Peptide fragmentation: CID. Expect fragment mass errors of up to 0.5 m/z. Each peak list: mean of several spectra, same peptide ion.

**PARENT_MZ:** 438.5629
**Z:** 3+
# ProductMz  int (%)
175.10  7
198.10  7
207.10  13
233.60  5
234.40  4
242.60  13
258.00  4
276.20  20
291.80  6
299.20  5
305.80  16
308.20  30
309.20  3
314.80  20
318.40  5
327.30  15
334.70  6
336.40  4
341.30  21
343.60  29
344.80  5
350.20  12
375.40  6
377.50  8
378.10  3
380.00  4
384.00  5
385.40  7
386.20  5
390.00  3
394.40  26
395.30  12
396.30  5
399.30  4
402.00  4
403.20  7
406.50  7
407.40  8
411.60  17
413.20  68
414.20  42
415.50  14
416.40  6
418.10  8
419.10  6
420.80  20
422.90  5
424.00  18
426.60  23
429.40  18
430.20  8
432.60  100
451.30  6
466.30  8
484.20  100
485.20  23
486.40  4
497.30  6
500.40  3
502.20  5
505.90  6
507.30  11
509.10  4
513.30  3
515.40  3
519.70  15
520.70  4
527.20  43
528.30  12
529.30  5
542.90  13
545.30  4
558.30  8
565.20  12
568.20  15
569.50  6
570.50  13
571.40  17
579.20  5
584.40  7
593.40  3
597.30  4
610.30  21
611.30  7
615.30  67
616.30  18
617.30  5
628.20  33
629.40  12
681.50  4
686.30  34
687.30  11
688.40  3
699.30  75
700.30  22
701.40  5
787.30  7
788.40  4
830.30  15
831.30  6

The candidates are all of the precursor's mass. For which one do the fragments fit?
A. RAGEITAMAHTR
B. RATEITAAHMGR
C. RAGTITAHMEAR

Candidate A: RAGEITAMAHTR.

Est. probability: 0.99
Matched peaks: 175.10 y1, 207.10 y3²⁺, 242.60 y4²⁺, 276.20 y2, 305.80 b6-H2O²⁺, 308.20 y5²⁺, 314.80 b6²⁺, 343.60 y6²⁺, 350.20 b7²⁺, 394.40 y7²⁺, 413.20 y3, 432.60 precursor-H2O³⁺, 484.20 y4, 485.20 y4 isotope, 519.70 b10²⁺, 527.20 b5, 528.30 b5 isotope, 570.50 b11²⁺ or y11-H2O²⁺, 597.30 y5-H2O, 610.30 b6-H2O, 615.30 y5, 616.30 y5 isotope, 628.20 b6, 686.30 y6, 687.30 y6 isotope, 699.30 b7, 700.30 b7 isotope, 787.30 y7, 788.40 y7 isotope, 830.30 b8, 831.30 b8 isotope